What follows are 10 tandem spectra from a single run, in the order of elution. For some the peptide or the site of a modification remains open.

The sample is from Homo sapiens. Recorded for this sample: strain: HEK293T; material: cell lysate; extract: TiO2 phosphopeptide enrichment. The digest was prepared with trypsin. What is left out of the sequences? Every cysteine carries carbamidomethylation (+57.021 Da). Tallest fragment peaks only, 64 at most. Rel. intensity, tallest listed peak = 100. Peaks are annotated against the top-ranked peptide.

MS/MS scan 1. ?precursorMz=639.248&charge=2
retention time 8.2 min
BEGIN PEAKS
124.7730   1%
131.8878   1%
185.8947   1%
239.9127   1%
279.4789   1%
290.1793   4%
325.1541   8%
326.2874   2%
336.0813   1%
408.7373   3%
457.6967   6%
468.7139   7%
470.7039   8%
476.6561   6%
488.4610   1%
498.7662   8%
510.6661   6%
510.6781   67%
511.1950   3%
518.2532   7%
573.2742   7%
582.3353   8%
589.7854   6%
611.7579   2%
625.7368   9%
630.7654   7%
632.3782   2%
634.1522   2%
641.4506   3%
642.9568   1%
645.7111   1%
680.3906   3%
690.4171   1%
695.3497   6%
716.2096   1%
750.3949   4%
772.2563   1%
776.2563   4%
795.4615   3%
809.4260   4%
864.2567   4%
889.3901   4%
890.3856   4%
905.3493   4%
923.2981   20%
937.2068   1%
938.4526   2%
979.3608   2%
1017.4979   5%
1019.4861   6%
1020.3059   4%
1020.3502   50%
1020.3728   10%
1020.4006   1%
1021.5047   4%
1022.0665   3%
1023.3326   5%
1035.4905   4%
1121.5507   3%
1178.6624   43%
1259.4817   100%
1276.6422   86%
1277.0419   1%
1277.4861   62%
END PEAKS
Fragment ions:
y7^2 510.6781
y6 923.2981
y7 1020.3502
prec 1277.4861
Hits:
  EKPY(ph)TCEDR - 0.90
Intensity explained: 31%; From protein: Zinc finger protein 721 (ZNF721, Q8TF20)

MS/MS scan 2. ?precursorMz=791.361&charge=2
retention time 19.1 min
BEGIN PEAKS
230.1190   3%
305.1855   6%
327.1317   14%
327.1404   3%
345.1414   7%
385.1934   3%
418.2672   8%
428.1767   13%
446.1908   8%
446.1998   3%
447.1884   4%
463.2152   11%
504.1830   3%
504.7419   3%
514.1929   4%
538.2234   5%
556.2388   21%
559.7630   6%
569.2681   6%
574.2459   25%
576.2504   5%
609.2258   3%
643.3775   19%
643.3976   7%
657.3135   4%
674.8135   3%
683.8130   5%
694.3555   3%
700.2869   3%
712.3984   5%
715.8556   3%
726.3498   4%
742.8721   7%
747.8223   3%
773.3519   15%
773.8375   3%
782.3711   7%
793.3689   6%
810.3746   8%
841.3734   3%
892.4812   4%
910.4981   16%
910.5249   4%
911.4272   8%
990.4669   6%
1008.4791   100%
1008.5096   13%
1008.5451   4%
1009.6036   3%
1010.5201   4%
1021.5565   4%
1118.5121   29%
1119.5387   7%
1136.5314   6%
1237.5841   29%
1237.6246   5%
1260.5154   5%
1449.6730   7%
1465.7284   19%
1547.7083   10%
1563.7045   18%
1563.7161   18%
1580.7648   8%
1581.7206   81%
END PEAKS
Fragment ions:
y3 305.1855
b3-18 327.1317
b3 345.1414
y4 418.2672
b4-18 428.1767
b4 446.1908
y9^2 504.7419
b5-18 556.2388
y10-18^2 559.7630
b5 574.2459
y6 643.3775
y12-18^2 674.8135
y12^2 683.8130
y7-98 712.3984
prec-18^2 782.3711
y7 810.3746
b8-98 841.3734
y9-98 910.4981
y8 911.4272
y9-18 990.4669
y9 1008.4791
y10-18 1118.5121
y10 1136.5314
y11 1237.5841
b11-17 1260.5154
y13-18 1449.6730
prec 1581.7206
Hits:
  NTETQPTS(ph)PQLGTK - 0.99
Intensity explained: 66%; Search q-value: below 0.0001; From protein: Isoform 2 of Bromodomain-containing protein 1 (BRD1, O95696-2)

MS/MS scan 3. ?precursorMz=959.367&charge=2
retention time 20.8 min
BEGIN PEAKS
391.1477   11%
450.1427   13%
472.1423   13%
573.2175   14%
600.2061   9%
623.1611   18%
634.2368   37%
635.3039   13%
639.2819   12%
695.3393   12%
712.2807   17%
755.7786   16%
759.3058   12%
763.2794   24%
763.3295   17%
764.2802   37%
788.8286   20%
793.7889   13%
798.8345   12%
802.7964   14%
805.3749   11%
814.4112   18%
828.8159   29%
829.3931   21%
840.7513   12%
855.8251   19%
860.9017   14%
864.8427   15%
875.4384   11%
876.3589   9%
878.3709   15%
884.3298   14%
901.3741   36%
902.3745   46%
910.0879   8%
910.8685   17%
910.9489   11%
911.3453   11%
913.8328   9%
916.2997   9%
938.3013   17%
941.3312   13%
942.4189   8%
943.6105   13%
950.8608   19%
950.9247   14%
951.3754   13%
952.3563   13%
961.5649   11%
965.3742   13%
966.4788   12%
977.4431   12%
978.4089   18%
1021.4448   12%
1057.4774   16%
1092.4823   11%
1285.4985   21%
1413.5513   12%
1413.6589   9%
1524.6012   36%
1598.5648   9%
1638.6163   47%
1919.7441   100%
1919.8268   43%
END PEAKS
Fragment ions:
y4 391.1477
y6 634.2368
y7 763.2794
y8 876.3589
b9 941.3312
prec-17^2 950.8608
b11-98 1057.4774
b13 1413.5513
b15-18 1638.6163
Hits:
  TAENATS(ph)GETLEENEAGD - 0.55
  TAENAT(ph)SGETLEENEAGD - 0.30
From protein: Proliferation-associated protein 2G4 (PA2G4, Q9UQ80)

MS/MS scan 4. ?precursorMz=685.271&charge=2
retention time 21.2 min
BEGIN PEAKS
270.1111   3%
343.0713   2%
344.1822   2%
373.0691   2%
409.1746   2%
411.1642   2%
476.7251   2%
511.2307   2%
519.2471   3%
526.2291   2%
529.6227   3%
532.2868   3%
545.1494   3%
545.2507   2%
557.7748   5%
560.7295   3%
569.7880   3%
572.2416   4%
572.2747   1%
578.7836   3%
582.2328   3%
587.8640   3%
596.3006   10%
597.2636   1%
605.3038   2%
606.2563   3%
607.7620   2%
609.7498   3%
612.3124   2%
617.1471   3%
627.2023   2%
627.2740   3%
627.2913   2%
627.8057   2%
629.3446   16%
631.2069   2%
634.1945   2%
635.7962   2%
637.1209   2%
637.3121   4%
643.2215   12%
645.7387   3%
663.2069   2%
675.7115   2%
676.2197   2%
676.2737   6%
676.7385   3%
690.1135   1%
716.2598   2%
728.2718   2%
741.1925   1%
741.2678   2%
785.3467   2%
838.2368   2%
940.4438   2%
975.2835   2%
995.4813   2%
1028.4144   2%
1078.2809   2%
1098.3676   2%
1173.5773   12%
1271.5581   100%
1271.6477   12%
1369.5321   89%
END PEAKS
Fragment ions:
y7^2 476.7251
y8-98^2 511.2307
y4 532.2868
y5-17 612.3124
y5 629.3446
b5-98 643.2215
prec-18^2 676.2737
b5 741.1925
b6 838.2368
b8 1098.3676
prec 1369.5321
Hits:
  SYS(ph)RS(ph)PPYPR - 0.60
  SY(ph)SRS(ph)PPYPR - 0.15
  S(ph)YSRS(ph)PPYPR - 0.10
From protein: E3 ubiquitin-protein ligase RBBP6 (RBBP6, Q7Z6E9)

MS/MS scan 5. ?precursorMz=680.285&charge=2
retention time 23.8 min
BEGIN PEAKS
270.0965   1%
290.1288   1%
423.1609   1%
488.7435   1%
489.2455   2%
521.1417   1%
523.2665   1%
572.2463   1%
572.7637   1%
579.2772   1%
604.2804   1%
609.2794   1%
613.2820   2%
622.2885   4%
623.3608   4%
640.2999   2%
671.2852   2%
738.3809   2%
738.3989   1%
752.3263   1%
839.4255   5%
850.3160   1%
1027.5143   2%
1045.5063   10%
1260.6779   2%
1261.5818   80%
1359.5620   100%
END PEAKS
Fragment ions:
b4-98 423.1609
y8^2 488.7435
b4 521.1417
y9-98^2 523.2665
y9^2 572.2463
y5 623.3608
prec-18^2 671.2852
y6 738.3809
b7-98 752.3263
y7 839.4255
y9-98 1045.5063
prec 1359.5620
Hits:
  SES(ph)HTDLTFSR - 0.90
Intensity explained: 57%; From protein: NF-kappa-B-repressing factor (NKRF, O15226)

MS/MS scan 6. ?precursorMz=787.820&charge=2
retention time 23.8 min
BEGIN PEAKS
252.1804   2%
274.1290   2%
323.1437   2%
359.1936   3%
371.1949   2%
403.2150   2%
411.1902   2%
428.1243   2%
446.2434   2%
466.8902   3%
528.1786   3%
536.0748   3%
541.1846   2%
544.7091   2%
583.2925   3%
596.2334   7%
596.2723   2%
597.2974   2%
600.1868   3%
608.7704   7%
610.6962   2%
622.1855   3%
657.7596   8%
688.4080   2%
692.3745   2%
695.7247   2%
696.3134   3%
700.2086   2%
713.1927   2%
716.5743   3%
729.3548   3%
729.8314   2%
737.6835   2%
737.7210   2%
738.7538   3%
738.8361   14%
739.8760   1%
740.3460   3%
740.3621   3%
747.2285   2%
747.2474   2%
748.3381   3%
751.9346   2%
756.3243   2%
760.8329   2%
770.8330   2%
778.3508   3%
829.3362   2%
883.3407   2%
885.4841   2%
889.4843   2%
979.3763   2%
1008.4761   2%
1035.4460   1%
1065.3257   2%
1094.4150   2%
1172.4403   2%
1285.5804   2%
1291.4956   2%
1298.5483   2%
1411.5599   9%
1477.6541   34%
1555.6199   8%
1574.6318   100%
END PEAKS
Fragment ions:
b3 428.1243
y4 446.2434
y5 583.2925
y12-98^2 608.7704
y12^2 657.7596
prec-98^2 738.8361
y7-17 740.3460
b6 747.2474
y13 1411.5599
prec 1574.6318
Hits:
  YPS(ph)FGDASSHPSSR - 0.80
  YPSFGDASS(ph)HPSSR - 0.05
From protein: Fibroblast growth factor receptor substrate 2 (FRS2, Q8WU20)

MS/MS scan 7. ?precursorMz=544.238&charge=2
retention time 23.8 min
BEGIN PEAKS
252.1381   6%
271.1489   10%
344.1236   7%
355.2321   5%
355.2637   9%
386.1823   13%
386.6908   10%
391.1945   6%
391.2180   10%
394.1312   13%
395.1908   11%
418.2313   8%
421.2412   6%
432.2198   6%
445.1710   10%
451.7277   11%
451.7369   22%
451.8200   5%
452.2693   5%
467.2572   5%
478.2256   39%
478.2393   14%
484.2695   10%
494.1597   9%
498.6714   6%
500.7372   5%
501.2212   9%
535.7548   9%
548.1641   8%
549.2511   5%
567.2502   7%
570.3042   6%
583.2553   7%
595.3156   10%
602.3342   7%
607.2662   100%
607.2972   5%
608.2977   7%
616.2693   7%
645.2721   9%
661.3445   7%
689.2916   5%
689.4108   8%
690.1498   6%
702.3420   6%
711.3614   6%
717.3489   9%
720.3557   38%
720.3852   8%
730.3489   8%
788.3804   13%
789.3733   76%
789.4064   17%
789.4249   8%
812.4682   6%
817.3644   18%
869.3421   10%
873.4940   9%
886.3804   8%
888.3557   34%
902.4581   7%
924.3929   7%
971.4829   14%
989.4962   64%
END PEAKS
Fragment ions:
y3 391.1945
y7-98^2 395.1908
y8-98^2 451.7369
y4 478.2256
y5 607.2662
y6-18 702.3420
y6 720.3557
y7-98 789.3733
y7-18 869.3421
y8-98 902.4581
Hits:
  SLS(ph)LESTDR - 0.98
Intensity explained: 37%; From protein: Serine/threonine-protein kinase MRCK alpha (CDC42BPA, Q5VT25)

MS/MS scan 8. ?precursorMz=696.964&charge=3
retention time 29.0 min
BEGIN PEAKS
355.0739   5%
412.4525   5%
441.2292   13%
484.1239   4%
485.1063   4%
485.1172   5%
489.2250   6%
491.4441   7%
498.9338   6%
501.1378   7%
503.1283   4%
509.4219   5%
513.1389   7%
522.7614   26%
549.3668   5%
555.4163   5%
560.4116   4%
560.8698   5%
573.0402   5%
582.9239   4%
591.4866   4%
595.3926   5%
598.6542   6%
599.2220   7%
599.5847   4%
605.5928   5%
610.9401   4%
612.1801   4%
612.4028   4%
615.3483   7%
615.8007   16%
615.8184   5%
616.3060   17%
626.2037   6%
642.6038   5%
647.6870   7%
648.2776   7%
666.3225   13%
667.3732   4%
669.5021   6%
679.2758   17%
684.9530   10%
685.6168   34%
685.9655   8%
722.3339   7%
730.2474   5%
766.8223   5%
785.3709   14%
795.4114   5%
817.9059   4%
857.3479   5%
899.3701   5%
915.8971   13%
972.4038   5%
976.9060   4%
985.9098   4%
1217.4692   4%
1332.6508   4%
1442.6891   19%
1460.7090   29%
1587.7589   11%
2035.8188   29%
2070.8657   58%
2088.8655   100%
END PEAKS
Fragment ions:
y8^2 441.2292
internal-EY(ph)Q 501.1378
y9^2 522.7614
y6 615.3483
y10^2 615.8007
y10^2 isotope 616.3060
y11^2 666.3225
y13-18^2 785.3709
y14^2 915.8971
y13 1587.7589
prec 2088.8655
Hits:
  EEY(ph)QQTWYHEGPNSLK - 0.90
Intensity explained: 36%; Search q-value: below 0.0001; From protein: U4/U6 small nuclear ribonucleoprotein Prp4 (PRPF4, O43172)

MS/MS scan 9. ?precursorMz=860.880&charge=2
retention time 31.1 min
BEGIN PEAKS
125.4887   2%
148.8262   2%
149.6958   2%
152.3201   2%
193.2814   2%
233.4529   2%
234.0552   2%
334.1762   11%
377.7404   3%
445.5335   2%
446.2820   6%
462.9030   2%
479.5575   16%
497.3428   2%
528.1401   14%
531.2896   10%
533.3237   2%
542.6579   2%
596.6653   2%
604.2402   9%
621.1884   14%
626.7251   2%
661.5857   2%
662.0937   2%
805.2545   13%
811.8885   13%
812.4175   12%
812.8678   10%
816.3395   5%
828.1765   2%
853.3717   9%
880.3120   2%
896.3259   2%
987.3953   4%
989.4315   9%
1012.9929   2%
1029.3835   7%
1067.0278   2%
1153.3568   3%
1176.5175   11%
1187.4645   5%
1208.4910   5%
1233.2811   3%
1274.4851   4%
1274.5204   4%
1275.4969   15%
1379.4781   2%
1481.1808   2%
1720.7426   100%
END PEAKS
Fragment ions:
b3 334.1762
y5 531.2896
prec-98^2 811.8885
y9 1029.3835
y12-98 1176.5175
y11 1187.4645
y12 1274.4851
prec 1720.7426
Hits:
  YGLISTGS(ph)DSESPATR - 0.45
  YGLISTGSDS(ph)ESPATR - 0.40
From protein: Homeobox protein cut-like 2 (CUX2, O14529)

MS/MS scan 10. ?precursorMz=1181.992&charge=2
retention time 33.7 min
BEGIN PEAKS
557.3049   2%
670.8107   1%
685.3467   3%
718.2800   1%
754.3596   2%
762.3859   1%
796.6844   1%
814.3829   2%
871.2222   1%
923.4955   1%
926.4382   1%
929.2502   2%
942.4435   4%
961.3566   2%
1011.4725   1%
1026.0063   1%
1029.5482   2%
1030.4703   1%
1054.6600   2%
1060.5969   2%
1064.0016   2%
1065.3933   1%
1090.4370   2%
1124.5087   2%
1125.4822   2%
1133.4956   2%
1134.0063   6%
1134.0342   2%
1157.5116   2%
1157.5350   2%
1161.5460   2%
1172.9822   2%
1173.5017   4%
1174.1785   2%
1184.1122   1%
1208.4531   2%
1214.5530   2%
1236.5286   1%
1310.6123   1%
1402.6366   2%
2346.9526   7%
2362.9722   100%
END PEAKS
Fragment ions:
b6 685.3467
b7 814.3829
b8 942.4435
y7 961.3566
b9-18 1011.4725
b10 1157.5350
prec-18^2 1172.9822
b11 1214.5530
y11-98 1236.5286
b13 1402.6366
prec 2362.9722
Hits:
  IAELEEEQSQGSTTNS(ph)DWMK - 0.65
  IAELEEEQSQGSTT(ph)NSDWMK - 0.20
From protein: Microtubule-associated protein 1B (MAP1B, P46821)